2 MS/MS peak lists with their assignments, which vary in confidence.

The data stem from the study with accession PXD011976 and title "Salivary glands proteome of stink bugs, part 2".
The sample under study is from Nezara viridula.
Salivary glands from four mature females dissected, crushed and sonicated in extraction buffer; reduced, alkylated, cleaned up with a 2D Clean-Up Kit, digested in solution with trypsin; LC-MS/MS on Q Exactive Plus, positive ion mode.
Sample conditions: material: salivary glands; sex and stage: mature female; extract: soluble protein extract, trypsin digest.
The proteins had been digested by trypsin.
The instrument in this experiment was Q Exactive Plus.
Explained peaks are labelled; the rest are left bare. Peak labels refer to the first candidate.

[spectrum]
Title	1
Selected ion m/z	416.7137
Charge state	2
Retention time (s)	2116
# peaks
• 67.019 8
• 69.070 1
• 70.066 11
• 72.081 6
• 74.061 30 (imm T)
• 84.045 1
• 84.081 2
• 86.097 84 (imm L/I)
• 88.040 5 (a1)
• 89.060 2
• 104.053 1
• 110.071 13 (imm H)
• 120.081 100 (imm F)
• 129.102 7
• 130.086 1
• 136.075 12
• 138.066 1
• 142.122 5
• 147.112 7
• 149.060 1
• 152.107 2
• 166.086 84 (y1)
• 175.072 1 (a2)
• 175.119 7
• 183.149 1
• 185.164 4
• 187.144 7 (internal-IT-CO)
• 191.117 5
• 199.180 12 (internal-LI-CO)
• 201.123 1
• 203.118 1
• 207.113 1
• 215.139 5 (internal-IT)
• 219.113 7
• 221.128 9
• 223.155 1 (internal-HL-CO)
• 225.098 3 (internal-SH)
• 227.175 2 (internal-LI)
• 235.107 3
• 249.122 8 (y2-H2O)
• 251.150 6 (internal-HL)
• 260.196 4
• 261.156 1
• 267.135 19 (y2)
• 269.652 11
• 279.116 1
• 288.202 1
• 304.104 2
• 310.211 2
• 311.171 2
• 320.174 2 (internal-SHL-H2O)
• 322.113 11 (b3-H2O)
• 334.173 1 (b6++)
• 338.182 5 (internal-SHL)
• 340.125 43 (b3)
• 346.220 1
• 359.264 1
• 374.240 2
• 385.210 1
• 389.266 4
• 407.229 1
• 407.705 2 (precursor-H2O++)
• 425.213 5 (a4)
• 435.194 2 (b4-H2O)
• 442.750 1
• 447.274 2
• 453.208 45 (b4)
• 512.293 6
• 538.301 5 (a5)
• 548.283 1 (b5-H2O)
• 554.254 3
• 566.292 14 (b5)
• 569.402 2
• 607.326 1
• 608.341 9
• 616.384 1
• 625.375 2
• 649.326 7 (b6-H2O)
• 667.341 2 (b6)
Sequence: DSHLITF 0.75

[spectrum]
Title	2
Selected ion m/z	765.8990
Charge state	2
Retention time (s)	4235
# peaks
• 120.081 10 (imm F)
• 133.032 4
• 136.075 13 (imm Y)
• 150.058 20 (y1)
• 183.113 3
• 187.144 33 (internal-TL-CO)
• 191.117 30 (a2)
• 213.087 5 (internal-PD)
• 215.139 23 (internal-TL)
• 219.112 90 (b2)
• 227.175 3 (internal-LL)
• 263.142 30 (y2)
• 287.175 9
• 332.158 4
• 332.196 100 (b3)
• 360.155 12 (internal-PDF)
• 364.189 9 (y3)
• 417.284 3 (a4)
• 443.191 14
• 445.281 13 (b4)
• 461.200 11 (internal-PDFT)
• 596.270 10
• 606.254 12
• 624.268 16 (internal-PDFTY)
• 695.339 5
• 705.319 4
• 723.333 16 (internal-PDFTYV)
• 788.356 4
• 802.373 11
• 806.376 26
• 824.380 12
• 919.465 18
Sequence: AFLLPDFTYVTLM 0.99
Intensity explained: 76%
Species: Nezara viridula